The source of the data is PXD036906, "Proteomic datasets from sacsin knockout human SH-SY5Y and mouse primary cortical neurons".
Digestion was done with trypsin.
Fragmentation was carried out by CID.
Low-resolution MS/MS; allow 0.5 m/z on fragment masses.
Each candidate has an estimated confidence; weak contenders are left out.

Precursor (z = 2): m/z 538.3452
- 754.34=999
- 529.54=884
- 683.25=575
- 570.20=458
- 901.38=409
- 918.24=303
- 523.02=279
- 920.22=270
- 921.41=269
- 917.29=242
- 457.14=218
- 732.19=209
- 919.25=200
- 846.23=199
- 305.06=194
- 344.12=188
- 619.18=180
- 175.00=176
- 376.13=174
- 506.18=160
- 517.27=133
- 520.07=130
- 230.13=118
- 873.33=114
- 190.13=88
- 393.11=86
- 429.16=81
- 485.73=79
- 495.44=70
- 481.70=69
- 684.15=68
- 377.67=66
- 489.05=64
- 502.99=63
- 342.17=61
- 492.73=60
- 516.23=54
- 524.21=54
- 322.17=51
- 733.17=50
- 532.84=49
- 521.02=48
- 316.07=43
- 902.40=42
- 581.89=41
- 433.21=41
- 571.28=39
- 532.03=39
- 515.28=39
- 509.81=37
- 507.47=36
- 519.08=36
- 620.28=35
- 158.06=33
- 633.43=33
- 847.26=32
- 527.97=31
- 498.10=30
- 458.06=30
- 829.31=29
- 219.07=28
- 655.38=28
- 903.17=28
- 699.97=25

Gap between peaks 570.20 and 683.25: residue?
Observed 113.05, residue mass 113.08, matched to leucine or isoleucine (L/I).

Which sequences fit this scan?
[+229.1629]-NLLLAFR
Estimated confidence: 0.99

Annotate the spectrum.
175.00 [y1 +R], 322.17 [y2 +F], 393.11 [y3 +A], 506.18 [y4 +L], 619.18 [y5 +L], 732.19 [y6 +L], 344.12 [b1 +[+229.1629]-N], 457.14 [b2 +L], 570.20 [b3 +L], 683.25 [b4 +L], 754.34 [b5 +A], 901.38 [b6 +F], 305.06 [y2-NH3], 376.13 [y3-NH3], 489.05 [y4-NH3], 316.07 [a1], 429.16 [a2], 529.54 [prec-H2O++], 458.06 [b2 isotope], 571.28 [b3 isotope], 620.28 [y5 isotope], 684.15 [b4 isotope], 733.17 [y6 isotope], 902.40 [b6 isotope]